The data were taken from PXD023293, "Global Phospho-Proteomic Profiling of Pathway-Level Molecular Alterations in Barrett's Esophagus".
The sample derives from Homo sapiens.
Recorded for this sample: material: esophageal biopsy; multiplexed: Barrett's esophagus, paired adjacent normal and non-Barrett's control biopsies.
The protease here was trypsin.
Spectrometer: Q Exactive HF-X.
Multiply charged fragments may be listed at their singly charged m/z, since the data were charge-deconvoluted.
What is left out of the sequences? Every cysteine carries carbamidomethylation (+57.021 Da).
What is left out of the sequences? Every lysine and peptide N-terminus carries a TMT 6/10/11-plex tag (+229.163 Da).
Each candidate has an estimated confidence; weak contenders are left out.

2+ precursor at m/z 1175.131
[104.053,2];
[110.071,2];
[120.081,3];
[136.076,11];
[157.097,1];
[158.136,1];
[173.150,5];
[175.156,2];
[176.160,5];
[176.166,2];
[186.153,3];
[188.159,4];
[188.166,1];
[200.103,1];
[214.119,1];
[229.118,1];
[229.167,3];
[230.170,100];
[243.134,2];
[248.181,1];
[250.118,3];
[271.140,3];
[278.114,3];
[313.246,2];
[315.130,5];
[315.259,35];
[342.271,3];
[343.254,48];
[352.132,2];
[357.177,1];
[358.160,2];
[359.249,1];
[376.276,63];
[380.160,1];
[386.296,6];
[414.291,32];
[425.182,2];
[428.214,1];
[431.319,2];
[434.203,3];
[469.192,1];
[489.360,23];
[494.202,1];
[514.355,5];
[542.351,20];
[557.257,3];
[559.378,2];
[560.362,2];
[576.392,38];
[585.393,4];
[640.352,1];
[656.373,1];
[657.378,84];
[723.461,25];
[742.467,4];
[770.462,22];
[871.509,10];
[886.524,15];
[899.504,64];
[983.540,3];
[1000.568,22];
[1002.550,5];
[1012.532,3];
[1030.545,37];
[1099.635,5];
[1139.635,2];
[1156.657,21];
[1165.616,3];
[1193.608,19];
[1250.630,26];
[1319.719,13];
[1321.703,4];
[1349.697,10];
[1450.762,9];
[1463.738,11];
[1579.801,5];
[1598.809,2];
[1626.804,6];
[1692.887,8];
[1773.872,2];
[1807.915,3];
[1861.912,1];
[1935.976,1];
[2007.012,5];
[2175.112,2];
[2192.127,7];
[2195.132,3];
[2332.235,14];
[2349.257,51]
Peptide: IAQDLEMYGVNYFSIK (prob. 99%)
Chemical formula: C103[13C]8H171N21[15N]2O30S
Matched intensity: 92%
Bond coverage: 15 of 15
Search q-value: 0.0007
Residues the ladder does not order: none
Identified fragments: 104.053 [M immonium] | 120.081 [F immonium] | 136.076 [Y immonium] | 157.097 [GV internal] | 200.103 [AQ internal] | 214.119 [VN internal] | 229.118 [DL internal] | 230.170 [tag ion] | 243.134 [LE internal] | 250.118 [NY-28 internal] | 271.140 [GVN internal] | 278.114 [NY internal] | 315.130 [AQD internal] | 315.259 [a1] | 343.254 [b1] | 352.132 [MYG internal] | 357.177 [QDL internal] | 358.160 [DLE internal] | 359.249 [y1-17] | 376.276 [y1] | 386.296 [a2] | 414.291 [b2] | 425.182 [NYF internal] | 428.214 [AQDL internal] | 434.203 [YGVN internal] | 489.360 [y2] | 514.355 [a3] | 542.351 [b3] | 576.392 [y3] | 640.352 [b4-17] | 657.378 [b4] | 723.461 [y4] | 742.467 [a5] | 770.462 [b5] | 871.509 [a6] | 886.524 [y5] | 899.504 [b6] | 983.540 [y6-17] | 1000.568 [y6] | 1002.550 [a7] | 1012.532 [b7-18] | 1030.545 [b7] | 1099.635 [y7] | 1139.635 [y8-17] | 1156.657 [y8] | 1165.616 [a8] | 1193.608 [b8] | 1250.630 [b9] | 1319.719 [y9] | 1321.703 [a10] | 1349.697 [b10] | 1450.762 [y10] | 1463.738 [b11] | 1579.801 [y11] | 1598.809 [a12] | 1626.804 [b12] | 1692.887 [y12] | 1773.872 [b13] | 1807.915 [y13] | 1935.976 [y14] | 2007.012 [y15] | 2349.257 [prec]